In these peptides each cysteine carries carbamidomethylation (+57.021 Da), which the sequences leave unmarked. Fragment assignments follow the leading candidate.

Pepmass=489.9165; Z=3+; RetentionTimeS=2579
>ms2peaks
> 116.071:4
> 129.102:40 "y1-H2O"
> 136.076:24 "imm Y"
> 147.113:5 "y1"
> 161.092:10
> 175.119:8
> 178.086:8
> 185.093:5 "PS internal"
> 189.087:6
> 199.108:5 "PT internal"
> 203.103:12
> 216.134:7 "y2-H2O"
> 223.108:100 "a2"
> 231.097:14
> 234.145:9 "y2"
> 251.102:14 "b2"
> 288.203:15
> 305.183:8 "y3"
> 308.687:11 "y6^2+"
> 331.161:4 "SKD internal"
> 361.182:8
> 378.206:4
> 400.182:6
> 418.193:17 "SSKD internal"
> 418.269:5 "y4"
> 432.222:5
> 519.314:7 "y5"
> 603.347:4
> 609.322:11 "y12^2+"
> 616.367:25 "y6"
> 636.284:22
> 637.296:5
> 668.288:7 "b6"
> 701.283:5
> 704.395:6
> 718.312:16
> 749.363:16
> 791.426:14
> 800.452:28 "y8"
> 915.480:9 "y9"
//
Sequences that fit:
1. SYSSKDPSPTLASK, 99%
Mods: none
Theoretical neutral mass: 1466.7253 Da
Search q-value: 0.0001
From protein: Signal-induced proliferation-associated 1-like protein 1 (Sipa1l1, Q8C0T5)
Species: Mus musculus
Neutral mass: 1466.728 Da
Residues the ladder does not order: S1-Y2, S3-K5, P7-S8

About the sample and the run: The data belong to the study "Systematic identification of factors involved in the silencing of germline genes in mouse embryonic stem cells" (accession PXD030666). organism=Mus musculus. Recorded for this sample: material: embryonic stem cells; genotype: Usp7 knockout; treatment: anti-USP7 immunoprecipitation; extract: USP7 immunoprecipitate. For digestion, trypsin was used. Instrument = Q Exactive Plus.